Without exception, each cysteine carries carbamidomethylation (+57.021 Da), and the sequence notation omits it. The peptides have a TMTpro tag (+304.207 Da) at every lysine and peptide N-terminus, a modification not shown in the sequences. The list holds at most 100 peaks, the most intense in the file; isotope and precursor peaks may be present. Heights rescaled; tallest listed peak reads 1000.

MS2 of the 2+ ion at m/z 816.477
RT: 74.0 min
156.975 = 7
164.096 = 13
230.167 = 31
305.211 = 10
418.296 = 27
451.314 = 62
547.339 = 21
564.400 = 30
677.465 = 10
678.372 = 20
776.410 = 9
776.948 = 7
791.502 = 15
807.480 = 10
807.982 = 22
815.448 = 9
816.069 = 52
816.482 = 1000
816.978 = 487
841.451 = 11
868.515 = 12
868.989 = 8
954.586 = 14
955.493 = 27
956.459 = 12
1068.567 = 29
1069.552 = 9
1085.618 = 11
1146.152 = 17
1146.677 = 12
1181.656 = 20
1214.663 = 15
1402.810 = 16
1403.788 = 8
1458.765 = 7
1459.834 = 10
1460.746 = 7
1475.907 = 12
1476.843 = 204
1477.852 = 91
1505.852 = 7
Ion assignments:
451.314	y1 +K
564.400	y2 +L
954.586	y5 +YNI
1085.618	y6 +M
1214.663	y7 +E
418.296	b1 +L
547.339	b2 +E
678.372	b3 +M
841.451	b4 +Y
955.493	b5 +N
1068.567	b6 +I
1181.656	b7 +L
807.480	precursor-H2O++
807.982	precursor-NH3++
816.482	precursor++
305.211	intact tag
816.978	precursor++ 13C
Assignment: LEMYNILK
Est. probability: 99%
Runners-up: none in contention
Modified residues: only the fixed ones
Intensity explained: 76%
Protein's organism: Homo sapiens
Residues the ladder does not order: none

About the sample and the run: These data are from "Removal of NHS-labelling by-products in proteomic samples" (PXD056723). The study covers Homo sapiens and Bos taurus. Experimental condition: strain: Expi293; material: cell line tryptic peptides; treatment: Tris quench. Digest: trypsin. How were the spectra acquired? On Orbitrap Ascend, using HCD.